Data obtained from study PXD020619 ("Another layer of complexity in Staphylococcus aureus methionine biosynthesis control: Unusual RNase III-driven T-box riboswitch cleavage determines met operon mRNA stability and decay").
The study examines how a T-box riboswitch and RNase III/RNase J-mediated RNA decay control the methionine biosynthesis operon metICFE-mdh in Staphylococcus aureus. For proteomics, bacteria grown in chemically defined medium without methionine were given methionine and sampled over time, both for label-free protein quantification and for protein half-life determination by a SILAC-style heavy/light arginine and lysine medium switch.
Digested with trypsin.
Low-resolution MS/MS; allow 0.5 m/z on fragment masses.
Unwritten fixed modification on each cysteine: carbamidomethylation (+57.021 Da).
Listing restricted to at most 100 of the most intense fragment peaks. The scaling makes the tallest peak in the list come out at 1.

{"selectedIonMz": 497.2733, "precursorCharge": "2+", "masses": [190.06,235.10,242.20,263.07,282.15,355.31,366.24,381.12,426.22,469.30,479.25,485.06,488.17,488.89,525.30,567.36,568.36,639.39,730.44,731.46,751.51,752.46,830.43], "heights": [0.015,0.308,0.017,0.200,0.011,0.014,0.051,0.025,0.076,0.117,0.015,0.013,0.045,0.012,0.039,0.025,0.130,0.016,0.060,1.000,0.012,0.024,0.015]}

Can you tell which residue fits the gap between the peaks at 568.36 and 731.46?
For a gap of 163.10, the match is tyrosine (Y), with residue mass 163.06.

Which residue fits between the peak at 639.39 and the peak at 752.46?
Gap 113.07: leucine or isoleucine (L/I), residue mass 113.08.

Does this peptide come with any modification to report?
Yes, the following: a heavy SILAC label on R8.

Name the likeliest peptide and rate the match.
YVYVNLGR(+10.01) (confident)

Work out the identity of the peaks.
235.10 [a2 or y4 2+] | 242.20 [y2] | 263.07 [b2] | 355.31 [y3] | 366.24 [y6 2+] | 426.22 [b3] | 469.30 [y4] | 488.17 [precursor-H2O 2+] | 525.30 [b4] | 568.36 [y5] | 639.39 [b5] | 731.46 [y6] | 752.46 [b6]

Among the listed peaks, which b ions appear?
b2, b3, b4, b5 and b6.

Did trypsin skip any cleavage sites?
No.